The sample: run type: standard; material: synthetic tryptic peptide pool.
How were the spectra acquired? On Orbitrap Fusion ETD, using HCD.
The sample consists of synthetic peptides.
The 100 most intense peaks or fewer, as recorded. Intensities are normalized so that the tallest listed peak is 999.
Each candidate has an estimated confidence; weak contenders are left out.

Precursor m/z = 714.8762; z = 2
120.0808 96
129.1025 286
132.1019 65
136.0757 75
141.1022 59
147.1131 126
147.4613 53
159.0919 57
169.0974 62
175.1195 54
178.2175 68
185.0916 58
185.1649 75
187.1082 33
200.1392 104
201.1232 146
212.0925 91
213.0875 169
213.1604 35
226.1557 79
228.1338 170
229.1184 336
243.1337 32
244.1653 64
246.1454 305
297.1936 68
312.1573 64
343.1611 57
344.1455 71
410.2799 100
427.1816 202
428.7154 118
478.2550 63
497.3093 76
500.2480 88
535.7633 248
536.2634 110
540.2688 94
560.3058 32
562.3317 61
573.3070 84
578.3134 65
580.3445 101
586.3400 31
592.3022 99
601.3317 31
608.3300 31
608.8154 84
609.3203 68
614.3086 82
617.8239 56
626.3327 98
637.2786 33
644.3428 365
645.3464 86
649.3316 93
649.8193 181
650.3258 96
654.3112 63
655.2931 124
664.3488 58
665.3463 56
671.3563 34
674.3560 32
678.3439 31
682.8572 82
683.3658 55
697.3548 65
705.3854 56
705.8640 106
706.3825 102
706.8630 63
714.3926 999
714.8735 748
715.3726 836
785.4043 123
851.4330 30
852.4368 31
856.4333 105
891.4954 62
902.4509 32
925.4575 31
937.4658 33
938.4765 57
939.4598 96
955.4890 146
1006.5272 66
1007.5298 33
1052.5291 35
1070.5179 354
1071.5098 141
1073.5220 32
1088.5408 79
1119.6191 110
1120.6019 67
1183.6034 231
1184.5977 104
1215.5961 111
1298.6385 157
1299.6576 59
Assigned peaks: {"132.1019": "y(1)", "141.1022": "a(2)", "169.0974": "b(2)", "185.0916": "internal PD-CO", "201.1232": "internal IS", "213.0875": "internal PD", "226.1557": "internal PK", "228.1338": "y(2)-H2O", "229.1184": "y(2)-NH3", "246.1454": "y(2)", "297.1936": "b(3)", "312.1573": "internal PDV", "343.1611": "internal DLN", "410.2799": "b(4)", "427.1816": "internal PDVD", "428.7154": "b(8)++", "478.2550": "b(9)++", "497.3093": "b(5)", "535.7633": "b(10)++", "536.2634": "b(10)++ isotope", "540.2688": "internal PDVDL", "573.3070": "internal PKISM[Oxidation]", "580.3445": "b(6)-CH4SO", "592.3022": "b(11)++", "626.3327": "b(6)-H2O", "644.3428": "b(6)", "645.3464": "b(6) isotope", "649.3316": "b(12)++", "654.3112": "internal PDVDLN", "705.8640": "parent-H2O++", "714.8735": "parent++", "715.3726": "parent++ isotope", "785.4043": "y(7)", "856.4333": "b(8)", "891.4954": "b(9)-CH4SO", "938.4765": "b(9)-NH3", "955.4890": "b(9)", "1006.5272": "b(10)-CH4SO", "1007.5298": "b(10)-CH4SO isotope", "1070.5179": "b(10)", "1071.5098": "b(10) isotope", "1119.6191": "b(11)-CH4SO", "1183.6034": "b(11)", "1184.5977": "b(11) isotope"}
Shortlist:
1. APKISM[Oxidation]PDVDLNL: 0.99
Modified residues: oxidation on M6
Elemental formula: C62H105N15O21S
Calculated mass: 1427.7330 Da
Bond coverage: 10 of 12
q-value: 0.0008
Cleavage: one end was not made by the enzyme